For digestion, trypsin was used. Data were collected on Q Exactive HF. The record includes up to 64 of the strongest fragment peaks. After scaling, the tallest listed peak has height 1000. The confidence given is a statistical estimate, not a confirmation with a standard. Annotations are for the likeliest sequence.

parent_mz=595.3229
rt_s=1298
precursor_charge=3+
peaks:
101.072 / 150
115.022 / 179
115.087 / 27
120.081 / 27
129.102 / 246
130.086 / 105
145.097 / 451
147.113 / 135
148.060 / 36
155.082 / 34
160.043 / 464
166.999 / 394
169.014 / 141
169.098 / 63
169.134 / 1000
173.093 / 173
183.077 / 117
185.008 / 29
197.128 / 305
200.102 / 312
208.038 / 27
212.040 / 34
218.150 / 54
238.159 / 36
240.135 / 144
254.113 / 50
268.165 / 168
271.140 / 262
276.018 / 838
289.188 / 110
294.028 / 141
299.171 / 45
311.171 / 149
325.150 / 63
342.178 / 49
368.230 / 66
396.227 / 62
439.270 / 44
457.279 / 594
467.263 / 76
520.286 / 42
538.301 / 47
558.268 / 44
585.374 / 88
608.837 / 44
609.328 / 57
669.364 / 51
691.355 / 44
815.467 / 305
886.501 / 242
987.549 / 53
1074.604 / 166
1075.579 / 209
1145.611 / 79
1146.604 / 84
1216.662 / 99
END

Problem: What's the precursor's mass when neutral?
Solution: The m/z less the proton mass (1.00728), all multiplied by 3, is 1782.947 Da.

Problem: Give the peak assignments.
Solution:
147.113  y1 +K
218.150  y2 +A
289.188  y3 +A
145.097  y3^2
457.279  y5 +PA
585.374  y6 +K
815.467  y8 +TE
886.501  y9 +A
987.549  y10 +T
1145.611  y12 +AS
1216.662  y13 +A
608.837  y13^2
173.093  b2 +TA
129.102  y1-H2O
130.086  y1-NH3
155.082  b2-H2O
240.135  internal-PAA
268.165  internal-APV
271.140  internal-AQA
299.171  internal-VAQ
311.171  internal-PAAA
342.178  internal-AQAA
368.230  internal-KPAA
396.227  internal-PVAQ
467.263  internal-PVAQA
538.301  internal-PVAQAA
101.072  immonium Q

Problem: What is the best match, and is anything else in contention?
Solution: TAPVAQAASTATEKPAAAK (very strong, 99%)

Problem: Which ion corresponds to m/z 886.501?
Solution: m/z 886.501 is labelled y9, which refers to the last 9 residues (ATEKPAAAK), charge 1+.